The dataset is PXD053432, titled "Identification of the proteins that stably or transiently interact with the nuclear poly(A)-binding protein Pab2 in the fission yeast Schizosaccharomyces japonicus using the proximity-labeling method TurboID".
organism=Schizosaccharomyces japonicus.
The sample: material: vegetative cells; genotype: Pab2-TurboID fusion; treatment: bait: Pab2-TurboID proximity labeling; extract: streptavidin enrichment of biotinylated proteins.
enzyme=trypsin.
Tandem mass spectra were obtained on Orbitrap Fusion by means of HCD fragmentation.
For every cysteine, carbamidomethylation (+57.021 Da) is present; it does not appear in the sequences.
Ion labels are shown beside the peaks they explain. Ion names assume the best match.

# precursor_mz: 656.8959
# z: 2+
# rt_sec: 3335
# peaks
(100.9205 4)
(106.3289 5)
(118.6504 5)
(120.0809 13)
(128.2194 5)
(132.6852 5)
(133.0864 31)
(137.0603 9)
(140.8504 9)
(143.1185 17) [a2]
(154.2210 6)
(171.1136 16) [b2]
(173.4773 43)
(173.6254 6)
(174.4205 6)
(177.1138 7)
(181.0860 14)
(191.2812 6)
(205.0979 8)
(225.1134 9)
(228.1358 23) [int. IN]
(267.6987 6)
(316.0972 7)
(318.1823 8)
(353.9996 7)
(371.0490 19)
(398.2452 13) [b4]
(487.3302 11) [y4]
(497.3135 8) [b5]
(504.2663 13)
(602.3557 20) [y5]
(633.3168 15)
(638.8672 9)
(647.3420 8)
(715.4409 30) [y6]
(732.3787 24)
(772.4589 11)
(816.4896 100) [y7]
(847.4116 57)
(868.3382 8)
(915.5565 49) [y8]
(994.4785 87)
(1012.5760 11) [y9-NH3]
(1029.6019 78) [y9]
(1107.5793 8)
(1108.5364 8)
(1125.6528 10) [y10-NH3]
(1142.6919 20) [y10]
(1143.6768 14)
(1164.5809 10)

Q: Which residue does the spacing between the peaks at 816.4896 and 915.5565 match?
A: Spacing 99.0669 -> valine (V), residue mass 99.0684.

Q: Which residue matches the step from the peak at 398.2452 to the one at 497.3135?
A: The spacing comes out at 99.0683. That corresponds to valine (V), residue mass 99.0684.

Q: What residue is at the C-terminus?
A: It is lysine (K).

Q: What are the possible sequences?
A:
  AVINVTIDNLLK (0.99)

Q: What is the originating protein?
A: N-acetyl-gamma-glutamyl-phosphate reductase/acetylglutamate kinase (arg11, B6JW66), residues 821 to 832.